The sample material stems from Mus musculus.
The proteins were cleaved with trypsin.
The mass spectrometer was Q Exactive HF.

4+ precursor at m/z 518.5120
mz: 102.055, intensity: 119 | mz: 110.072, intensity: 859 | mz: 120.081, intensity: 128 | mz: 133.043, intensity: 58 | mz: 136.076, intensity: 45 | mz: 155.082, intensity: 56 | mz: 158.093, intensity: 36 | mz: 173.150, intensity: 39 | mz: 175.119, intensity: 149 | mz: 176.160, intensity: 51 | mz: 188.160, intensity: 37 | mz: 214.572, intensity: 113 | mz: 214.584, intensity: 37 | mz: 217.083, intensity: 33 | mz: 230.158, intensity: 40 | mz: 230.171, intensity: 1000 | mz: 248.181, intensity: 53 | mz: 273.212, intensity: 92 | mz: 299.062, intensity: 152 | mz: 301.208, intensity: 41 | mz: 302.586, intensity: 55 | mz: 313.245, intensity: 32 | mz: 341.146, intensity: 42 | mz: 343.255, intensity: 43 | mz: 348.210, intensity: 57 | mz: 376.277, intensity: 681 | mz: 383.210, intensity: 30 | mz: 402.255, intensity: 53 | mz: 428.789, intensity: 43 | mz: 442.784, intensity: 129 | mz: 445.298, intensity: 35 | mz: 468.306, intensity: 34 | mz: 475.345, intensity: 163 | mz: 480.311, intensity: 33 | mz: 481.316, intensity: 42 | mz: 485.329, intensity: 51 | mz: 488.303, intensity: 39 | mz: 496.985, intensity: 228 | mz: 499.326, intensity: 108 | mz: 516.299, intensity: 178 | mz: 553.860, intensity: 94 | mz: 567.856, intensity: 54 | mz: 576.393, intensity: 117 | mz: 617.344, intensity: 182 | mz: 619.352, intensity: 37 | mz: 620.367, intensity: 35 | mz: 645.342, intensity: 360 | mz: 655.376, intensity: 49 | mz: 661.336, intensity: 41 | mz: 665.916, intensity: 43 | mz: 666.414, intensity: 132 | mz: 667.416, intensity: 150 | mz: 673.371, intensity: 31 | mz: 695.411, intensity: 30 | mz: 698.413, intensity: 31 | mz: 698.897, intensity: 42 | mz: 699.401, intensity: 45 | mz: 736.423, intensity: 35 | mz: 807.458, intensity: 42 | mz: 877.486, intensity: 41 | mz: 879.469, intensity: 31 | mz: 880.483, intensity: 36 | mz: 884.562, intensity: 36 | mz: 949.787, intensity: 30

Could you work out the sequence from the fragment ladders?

The precursor, m/z 518.5120 with charge state 4+, has neutral mass 2070.019 Da.

y series from the C-terminal end, starting value H2O + H+ (19.018):
y1 376.277: +357.259 = K(+229.16)
y2 475.345: +99.068 = V
y3 576.393: +101.048 = T
y4 736.423: +160.030 = C(+57.02)
y5 807.458: +71.035 = A
Taking the last y ion from MH+ leaves 1263.57 = a gap that this step does not resolve

b series read N-terminus first; origin at a proton (1.007):
b1 301.208: +300.201 = A with the terminal +229.16
b2 402.255: +101.047 = T
b3 516.299: +114.044 = N
b4 645.342: +129.043 = E

Joining the ladders at b 645.342 and y 807.458: 619.23 = a gap that this step does not resolve

That gives (+229.16)-ATNE{619.23}AC(+57.02)TVK(+229.16); these steps do not settle the rest.

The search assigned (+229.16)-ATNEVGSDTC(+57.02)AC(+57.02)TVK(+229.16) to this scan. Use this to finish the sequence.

- VGSDTC(+57.02): calculated 619.227, observed 619.23
The whole peptide comes to 2070.013 Da, against 2070.019 measured.

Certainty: 99%
What each peak is:
376.28	y1
475.35	y2
576.39	y3
736.42	y4
807.46	y5
301.21	b1
402.26	b2
516.30	b3
645.34	b4
273.21	a1
488.30	a3
617.34	a4
102.06	immonium E
133.04	immonium C(cam)
230.17	cleaved tag